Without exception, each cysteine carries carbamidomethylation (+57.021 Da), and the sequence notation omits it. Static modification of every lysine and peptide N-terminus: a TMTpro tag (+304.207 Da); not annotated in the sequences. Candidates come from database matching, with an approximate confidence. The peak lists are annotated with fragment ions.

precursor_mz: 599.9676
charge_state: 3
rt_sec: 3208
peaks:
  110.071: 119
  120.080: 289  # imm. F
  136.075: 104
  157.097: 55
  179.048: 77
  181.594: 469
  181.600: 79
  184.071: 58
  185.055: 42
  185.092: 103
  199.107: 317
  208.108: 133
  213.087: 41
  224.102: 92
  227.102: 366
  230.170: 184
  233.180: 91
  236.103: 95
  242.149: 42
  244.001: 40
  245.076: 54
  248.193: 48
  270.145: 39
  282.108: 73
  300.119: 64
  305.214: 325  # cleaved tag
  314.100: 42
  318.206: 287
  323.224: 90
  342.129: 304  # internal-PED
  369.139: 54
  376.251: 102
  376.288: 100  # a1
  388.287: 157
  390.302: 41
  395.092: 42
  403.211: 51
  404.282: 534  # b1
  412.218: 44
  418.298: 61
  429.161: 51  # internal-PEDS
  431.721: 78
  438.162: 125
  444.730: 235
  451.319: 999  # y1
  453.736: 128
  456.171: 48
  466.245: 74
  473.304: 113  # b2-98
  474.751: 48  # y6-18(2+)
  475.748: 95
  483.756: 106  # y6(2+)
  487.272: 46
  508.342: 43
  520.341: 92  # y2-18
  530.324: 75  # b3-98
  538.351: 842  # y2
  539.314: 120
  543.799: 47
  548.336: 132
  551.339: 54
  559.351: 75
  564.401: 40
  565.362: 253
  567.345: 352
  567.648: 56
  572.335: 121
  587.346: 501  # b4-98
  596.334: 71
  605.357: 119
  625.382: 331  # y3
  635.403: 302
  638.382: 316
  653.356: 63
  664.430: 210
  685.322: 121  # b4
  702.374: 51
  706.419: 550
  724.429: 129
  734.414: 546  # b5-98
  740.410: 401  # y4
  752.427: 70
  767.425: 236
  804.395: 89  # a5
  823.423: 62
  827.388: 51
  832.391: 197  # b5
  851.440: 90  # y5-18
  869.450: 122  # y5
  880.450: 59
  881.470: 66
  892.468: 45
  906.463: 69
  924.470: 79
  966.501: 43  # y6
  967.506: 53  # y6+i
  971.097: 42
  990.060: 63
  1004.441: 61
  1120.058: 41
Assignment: VS[Phospho]GGFPEDSSK
Posterior probability: 0.99
Chemical formula: C63[13C]14H123N14[15N]4O28P
Calculated monoisotopic mass: 1796.8843 Da
Explained intensity: 42%
Bond coverage: 8 of 10
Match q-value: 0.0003
Taxon: Mus musculus
Neutral mass: 1796.881 Da

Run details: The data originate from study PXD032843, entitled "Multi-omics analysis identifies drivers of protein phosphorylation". Biological source: Mus musculus. Recorded for this sample: strain: Collaborative Cross strains (mixed in multiplex); material: heart; treatment: fasted 6 hours; extract: Fe-NTA phosphopeptide enrichment; multiplexed samples: male and female mice of 58 Collaborative Cross strains plus pooled reference. Digest: trypsin. Fragmentation used: HCD.